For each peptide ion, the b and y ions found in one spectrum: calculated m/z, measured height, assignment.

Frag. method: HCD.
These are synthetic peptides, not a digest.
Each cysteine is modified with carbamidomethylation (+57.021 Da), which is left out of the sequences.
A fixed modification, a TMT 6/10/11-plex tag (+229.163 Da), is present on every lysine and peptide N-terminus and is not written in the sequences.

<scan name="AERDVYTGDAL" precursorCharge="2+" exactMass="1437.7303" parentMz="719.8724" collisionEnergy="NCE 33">
<mz>618.807 654.325 203.139 482.258 701.378 132.102 532.782 1236.606 400.727 430.250 561.293 963.510 1121.579 800.446 1009.495 1307.643</mz>
<int>100 19 4 4 4 3 3 3 2 2 2 2 2 1 1 1</int>
<label>"b(9) 2+" "b(10) 2+" "y(2)" "b(6) 2+" "b(4)" "y(1)" "b(7) 2+" "b(9)" "b(5) 2+" "b(2)" "b(8) 2+" "b(6)" "b(8)" "b(5)" "y(9)" "b(10)"</label>
</scan>

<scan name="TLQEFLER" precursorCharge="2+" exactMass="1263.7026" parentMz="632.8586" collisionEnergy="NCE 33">
<mz>175.119 701.403 848.472 564.314 1090.598 961.556 331.218 934.499 572.361 444.302 821.415 693.357 304.162 417.246</mz>
<int>100 74 56 38 37 32 29 24 23 19 14 10 7 4</int>
<label>"y(1)" "b(4)" "b(5)" "y(4)" "b(7)" "b(6)" "b(1)" "y(7)" "b(3)" "b(2)" "y(6)" "y(5)" "y(2)" "y(3)"</label>
</scan>

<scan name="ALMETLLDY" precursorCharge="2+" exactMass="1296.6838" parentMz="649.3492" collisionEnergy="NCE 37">
<mz>775.422 674.374 888.506 545.332 414.291 182.081 297.108 1116.617 1001.590 301.207</mz>
<int>100 52 41 24 20 18 13 8 6 5</int>
<label>"b(5)" "b(4)" "b(6)" "b(3)" "b(2)" "y(1)" "y(2)" "b(8)" "b(7)" "b(1)"</label>
</scan>

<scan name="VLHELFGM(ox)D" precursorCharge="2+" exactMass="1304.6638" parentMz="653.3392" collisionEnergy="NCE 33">
<mz>354.716 411.258 513.303 708.424 821.508 281.080 338.102 579.382 484.792 442.323 485.170 586.820 968.577 329.239 1025.598 598.254 134.045</mz>
<int>100 76 53 46 39 27 27 26 22 19 18 16 16 9 7 4 1</int>
<label>"b(4) 2+" "b(5) 2+" "b(7) 2+" "b(4)" "b(5)" "y(2)" "y(3)" "b(3)" "b(6) 2+" "b(2)" "y(4)" "b(8) 2+" "b(6)" "b(1)" "b(7)" "y(5)" "y(1)"</label>
</scan>

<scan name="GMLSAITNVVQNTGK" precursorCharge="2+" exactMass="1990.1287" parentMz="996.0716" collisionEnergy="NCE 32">
<mz>1189.674 802.469 689.385 776.446 875.515 1116.628 531.316 648.388 974.583 618.348 433.297 418.232 1215.697 376.276 534.345 1088.626 1017.560 903.517 1460.827 1302.758 1373.795 1343.755 1573.911 287.192 1457.798 1558.846 1615.868 1704.952</mz>
<int>100 97 95 84 84 76 68 61 60 59 57 54 52 49 47 47 44 39 37 34 32 21 16 14 14 12 7 7</int>
<label>"y(9)" "b(6)" "b(5)" "y(5)" "y(6)" "b(9)" "b(3)" "y(4)" "y(7)" "b(4)" "y(2)" "b(2)" "b(10)" "y(1)" "y(3)" "y(8)" "b(8)" "b(7)" "y(12)" "y(10)" "y(11)" "b(11)" "y(13)" "b(1)" "b(12)" "b(13)" "b(14)" "y(14)"</label>
</scan>

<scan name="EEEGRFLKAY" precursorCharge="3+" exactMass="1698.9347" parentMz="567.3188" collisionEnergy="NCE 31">
<mz>542.329 617.298 415.714 870.529 606.851 488.255 610.376 671.372 723.460 182.081 253.118 359.213 674.319 489.248</mz>
<int>100 55 23 21 19 18 18 14 12 6 5 5 5 3</int>
<label>"y(7) 2+" "b(3)" "b(5) 2+" "y(5)" "y(8) 2+" "b(2)" "y(3)" "y(9) 2+" "y(4)" "y(1)" "y(2)" "b(1)" "b(4)" "b(6) 2+"</label>
</scan>

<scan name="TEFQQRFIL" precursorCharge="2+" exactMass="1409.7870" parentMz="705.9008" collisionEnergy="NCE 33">
<mz>510.277 640.353 460.260 583.811 735.387 331.218 607.329 951.541</mz>
<int>100 100 40 40 40 20 20 20</int>
<label>"b(6) 2+" "b(8) 2+" "b(2)" "b(7) 2+" "b(4)" "b(1)" "b(3)" "y(7)"</label>
</scan>

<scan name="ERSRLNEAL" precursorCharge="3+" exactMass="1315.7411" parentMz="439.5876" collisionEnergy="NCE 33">
<mz>557.812 132.102 593.331 602.346 493.291 203.139 258.161 379.727 479.775 359.213 436.269 802.442</mz>
<int>100 71 47 26 21 18 15 12 12 9 9 9</int>
<label>"b(7) 2+" "y(1)" "b(8) 2+" "b(3)" "b(6) 2+" "y(2)" "b(2) 2+" "b(4) 2+" "y(8) 2+" "b(1)" "b(5) 2+" "y(7)"</label>
</scan>